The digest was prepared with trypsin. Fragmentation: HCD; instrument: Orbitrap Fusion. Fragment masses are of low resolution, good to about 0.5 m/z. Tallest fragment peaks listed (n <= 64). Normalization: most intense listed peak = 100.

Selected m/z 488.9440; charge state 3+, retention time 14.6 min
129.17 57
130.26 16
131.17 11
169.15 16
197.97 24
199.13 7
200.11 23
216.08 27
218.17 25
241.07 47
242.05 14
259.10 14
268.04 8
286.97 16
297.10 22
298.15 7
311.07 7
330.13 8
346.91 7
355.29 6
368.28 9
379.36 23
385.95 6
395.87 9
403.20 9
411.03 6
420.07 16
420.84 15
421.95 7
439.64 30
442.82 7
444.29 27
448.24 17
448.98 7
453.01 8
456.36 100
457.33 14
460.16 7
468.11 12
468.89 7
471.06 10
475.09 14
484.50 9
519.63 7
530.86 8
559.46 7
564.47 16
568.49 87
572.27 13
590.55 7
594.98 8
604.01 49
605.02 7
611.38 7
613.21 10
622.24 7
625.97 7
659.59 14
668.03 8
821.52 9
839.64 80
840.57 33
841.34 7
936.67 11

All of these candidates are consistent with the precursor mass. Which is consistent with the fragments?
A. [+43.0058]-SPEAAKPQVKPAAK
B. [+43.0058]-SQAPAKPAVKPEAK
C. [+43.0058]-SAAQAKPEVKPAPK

(B)
The b and y ion matches total 8 for A, 18 for B and 4 for C.

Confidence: 90%
Fragment matches: 218.17 [y2 +AK] | 444.29 [y4 +PE] | 572.27 [y5 +K] | 286.97 [y5^2+] | 839.64 [y8 +PAV] | 484.50 [y9^2+ +K] | 568.49 [y11^2+ +PA] | 379.36 [y11^3+] | 604.01 [y12^2+ +A] | 403.20 [y12^3+] | 668.03 [y13^2+ +Q] | 259.10 [b2 +[+43.0058]-SQ] | 330.13 [b3 +A] | 129.17 [y1-H2O] | 200.11 [y2-H2O] | 241.07 [b2-H2O] | 840.57 [y8 13C]